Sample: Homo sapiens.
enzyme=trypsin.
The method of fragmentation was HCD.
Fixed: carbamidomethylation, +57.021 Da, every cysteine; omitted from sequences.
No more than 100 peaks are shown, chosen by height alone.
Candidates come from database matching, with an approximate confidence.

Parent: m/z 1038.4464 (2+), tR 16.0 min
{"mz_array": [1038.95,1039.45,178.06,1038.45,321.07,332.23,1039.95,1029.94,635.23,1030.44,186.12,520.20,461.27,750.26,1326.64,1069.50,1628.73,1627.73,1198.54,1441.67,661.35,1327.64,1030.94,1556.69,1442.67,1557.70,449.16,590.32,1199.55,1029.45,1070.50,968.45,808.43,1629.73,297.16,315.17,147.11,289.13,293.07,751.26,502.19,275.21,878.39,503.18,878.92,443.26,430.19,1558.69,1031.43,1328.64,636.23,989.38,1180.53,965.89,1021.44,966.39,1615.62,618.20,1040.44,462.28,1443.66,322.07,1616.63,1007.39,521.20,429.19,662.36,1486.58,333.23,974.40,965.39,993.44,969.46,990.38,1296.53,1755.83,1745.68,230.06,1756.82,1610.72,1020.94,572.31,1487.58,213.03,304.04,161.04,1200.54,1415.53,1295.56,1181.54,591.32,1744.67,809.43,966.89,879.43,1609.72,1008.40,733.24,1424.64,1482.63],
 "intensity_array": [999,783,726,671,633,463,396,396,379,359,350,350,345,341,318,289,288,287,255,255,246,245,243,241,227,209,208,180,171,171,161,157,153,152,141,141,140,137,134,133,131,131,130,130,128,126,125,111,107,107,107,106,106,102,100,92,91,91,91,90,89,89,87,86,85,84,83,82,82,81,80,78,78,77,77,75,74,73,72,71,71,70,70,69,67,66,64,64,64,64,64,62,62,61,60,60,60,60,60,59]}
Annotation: {"147.11": "y(1)+", "186.12": "internal GK", "275.21": "y(2)+", "289.13": "internal CK", "293.07": "a(2)+", "315.17": "internal KAD", "321.07": "b(2)+", "322.07": "b(2)+ M+1", "332.23": "y(3)+", "333.23": "y(3)+ M+1", "430.19": "internal KADD", "443.26": "y(4)-H2O+", "449.16": "b(3)+", "461.27": "y(4)+", "462.28": "y(4)+ M+1", "502.19": "b(4)-H2O+", "503.18": "b(4)-NH3+", "520.20": "b(4)+", "521.20": "b(4)+ M+1", "572.31": "y(5)-H2O+", "590.32": "y(5)+", "591.32": "y(5)+ M+1", "618.20": "b(5)-NH3+", "635.23": "b(5)+", "636.23": "b(5)+ M+1", "661.35": "y(6)+", "662.36": "y(6)+ M+1", "733.24": "b(6)-NH3+", "750.26": "b(6)+", "751.26": "b(6)+ M+1", "965.39": "b(16)++", "965.89": "b(16)++ M+1", "966.39": "b(16)++ M+2", "966.89": "b(16)++ M+3", "968.45": "y(8)+", "969.46": "y(8)+ M+1", "989.38": "b(8)-H2O+", "990.38": "b(8)-H2O+ M+1", "1007.39": "b(8)+", "1008.40": "b(8)+ M+1", "1029.45": "parent-H2O++", "1029.94": "parent-NH3++", "1030.44": "parent-NH3++ M+1", "1030.94": "parent-NH3++ M+2", "1038.45": "parent++", "1038.95": "parent++ M+1", "1039.45": "parent++ M+2", "1039.95": "parent++ M+3", "1069.50": "y(9)+", "1070.50": "y(9)+ M+1", "1180.53": "y(10)-H2O+", "1181.54": "y(10)-H2O+ M+1", "1198.54": "y(10)+", "1199.55": "y(10)+ M+1", "1200.54": "y(10)+ M+2", "1326.64": "y(11)+", "1327.64": "y(11)+ M+1", "1328.64": "y(11)+ M+2", "1415.53": "b(11)+", "1424.64": "y(12)-NH3+", "1441.67": "y(12)+", "1442.67": "y(12)+ M+1", "1443.66": "y(12)+ M+2", "1486.58": "b(12)+", "1487.58": "b(12)+ M+1", "1556.69": "y(13)+", "1557.70": "y(13)+ M+1", "1558.69": "y(13)+ M+2", "1609.72": "y(14)-H2O+", "1610.72": "y(14)-NH3+", "1615.62": "b(13)+", "1616.63": "b(13)+ M+1", "1627.73": "y(14)+", "1628.73": "y(14)+ M+1", "1629.73": "y(14)+ M+2", "1744.67": "b(14)+", "1745.68": "b(14)+ M+1", "1755.83": "y(15)+", "1756.82": "y(15)+ M+1"}
Best match: CCKADDKETCFAEEGKK (99%)
Calculated monoisotopic mass: 2074.8758 Da
Mass error: +1.2 ppm
Backbone bonds with an ion: 14 of 16
Residues whose order the peaks leave open: C10-F11